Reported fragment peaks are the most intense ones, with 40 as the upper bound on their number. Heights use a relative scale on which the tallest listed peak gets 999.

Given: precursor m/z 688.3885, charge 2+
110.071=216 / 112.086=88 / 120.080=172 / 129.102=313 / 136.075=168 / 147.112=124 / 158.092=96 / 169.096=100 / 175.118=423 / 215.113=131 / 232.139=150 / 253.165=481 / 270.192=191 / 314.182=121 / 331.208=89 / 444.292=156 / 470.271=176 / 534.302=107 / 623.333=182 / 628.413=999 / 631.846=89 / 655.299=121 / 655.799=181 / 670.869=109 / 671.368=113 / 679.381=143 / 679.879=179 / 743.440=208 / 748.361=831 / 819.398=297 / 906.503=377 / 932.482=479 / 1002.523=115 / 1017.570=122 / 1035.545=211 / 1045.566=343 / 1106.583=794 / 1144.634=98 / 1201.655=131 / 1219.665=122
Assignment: LRAEYDAILVGR [confident, 99%]
Explained intensity: 81%
Explained peaks:
- 112.086: immonium R-NH3
- 136.075: immonium Y
- 158.092: y1-NH3+
- 175.118: y1+
- 215.113: y2-NH3+
- 232.139: y2+
- 253.165: b2-NH3+
- 270.192: b2+
- 314.182: y3-NH3+
- 331.208: y3+
- 444.292: y4+
- 470.271: b4+
- 623.333: y11-NH3++
- 628.413: y6+
- 631.846: y11++
- 679.381: parent-H2O++
- 679.879: parent-NH3++
- 743.440: y7+
- 748.361: b6+
- 819.398: b7+
- 906.503: y8+
- 932.482: b8+
- 1017.570: a9+
- 1035.545: y9+
- 1045.566: b9+
- 1106.583: y10+
- 1144.634: b10+
- 1201.655: b11+

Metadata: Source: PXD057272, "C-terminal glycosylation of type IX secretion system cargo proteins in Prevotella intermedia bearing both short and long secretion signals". Sample: Prevotella intermedia ATCC 25611 = DSM 20706. Anaerobic culture 24 h; membrane, vesicle and culture fluid fractions; partial TFMS deglycosylation; SDS-PAGE into 12 gel segments, in-gel trypsin digestion; nanoLC-MS/MS on Orbitrap Fusion Lumos with FAIMS (-25/-45 V), HCD and targeted CID. Sample conditions: strain: ATCC 25611; medium: brain-heart infusion and tryptic soy broth with hemin, vitamin K and cysteine; time: 24 h growth. The digesting enzyme was trypsin. Data acquired on Orbitrap Fusion Lumos.